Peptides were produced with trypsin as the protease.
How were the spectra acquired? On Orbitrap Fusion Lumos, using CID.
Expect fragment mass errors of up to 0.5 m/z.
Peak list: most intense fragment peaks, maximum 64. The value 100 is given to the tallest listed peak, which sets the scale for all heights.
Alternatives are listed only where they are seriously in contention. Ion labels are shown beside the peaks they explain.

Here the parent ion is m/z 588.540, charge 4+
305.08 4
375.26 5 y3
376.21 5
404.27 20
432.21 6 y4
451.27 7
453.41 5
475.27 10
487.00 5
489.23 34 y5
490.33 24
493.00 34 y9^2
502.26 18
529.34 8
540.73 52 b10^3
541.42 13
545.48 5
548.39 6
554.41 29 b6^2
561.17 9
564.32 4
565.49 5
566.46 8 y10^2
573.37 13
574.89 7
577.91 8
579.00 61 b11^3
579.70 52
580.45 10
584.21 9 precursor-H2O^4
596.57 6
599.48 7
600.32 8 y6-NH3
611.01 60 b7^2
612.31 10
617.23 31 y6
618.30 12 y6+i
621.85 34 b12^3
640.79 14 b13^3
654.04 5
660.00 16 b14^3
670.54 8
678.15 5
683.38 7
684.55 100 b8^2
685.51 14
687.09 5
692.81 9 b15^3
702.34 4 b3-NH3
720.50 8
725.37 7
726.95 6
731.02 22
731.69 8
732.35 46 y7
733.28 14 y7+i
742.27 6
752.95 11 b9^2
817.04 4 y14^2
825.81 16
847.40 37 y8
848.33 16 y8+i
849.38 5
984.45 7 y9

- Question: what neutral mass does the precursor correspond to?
  The m/z less the proton mass (1.00728), all multiplied by 4, is 2350.131 Da.

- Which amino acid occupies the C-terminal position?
  R, arginine.

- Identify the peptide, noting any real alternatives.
  [TMTpro]-REEMEQLFHDDQGGVTR
Confidence: 99%

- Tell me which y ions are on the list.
  y3, y4, y5, y6, y7, y8, y9, y10 and y14.